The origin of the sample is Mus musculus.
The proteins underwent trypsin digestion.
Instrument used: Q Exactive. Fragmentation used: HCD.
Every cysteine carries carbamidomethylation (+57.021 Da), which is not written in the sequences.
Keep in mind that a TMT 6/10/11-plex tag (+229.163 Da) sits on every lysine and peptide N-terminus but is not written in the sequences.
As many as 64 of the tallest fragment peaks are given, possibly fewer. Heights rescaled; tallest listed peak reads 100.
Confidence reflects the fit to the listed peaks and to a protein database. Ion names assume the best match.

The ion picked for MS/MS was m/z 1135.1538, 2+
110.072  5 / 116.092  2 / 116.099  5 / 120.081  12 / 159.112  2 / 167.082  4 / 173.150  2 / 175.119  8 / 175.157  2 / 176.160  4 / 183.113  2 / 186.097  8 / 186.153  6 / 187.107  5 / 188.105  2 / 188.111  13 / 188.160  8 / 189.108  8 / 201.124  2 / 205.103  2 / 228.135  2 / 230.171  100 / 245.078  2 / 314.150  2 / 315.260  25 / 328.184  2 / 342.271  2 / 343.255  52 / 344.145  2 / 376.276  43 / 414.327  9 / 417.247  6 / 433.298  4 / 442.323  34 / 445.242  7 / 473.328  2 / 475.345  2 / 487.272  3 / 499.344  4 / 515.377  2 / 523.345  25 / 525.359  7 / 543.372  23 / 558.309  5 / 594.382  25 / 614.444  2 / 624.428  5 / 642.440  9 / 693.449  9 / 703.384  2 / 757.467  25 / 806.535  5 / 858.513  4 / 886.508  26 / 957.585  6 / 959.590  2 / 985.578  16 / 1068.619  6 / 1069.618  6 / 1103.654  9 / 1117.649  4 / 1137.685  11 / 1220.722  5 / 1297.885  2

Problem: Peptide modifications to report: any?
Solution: Yes, the peptide has oxidation on M8.

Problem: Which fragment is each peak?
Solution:
120.081 → imm F
183.113 → internal-VT-H2O
201.124 → internal-VT
230.171 → intact tag
245.078 → internal-DE
315.260 → a1+
343.255 → b1+
344.145 → internal-VDE
376.276 → y1+
414.327 → a2+
442.323 → b2+
445.242 → internal-PSFL
515.377 → a3+
523.345 → y2+
525.359 → b3-H2O+
543.372 → b3+
594.382 → y3+
614.444 → a4+
624.428 → b4-H2O+
642.440 → b4+
693.449 → y4+
757.467 → b5+
806.535 → y5+
858.513 → a6+
886.508 → b6+
957.585 → a7+
985.578 → b7+
1068.619 → b8-CH4SO+
1069.618 → b8-CH4SO+ iso1
1137.685 → y8+
1220.722 → y9-CH4SO+

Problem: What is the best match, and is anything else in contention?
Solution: LVTVDEVM[Oxidation]PSFLVAFK [confident, 99%]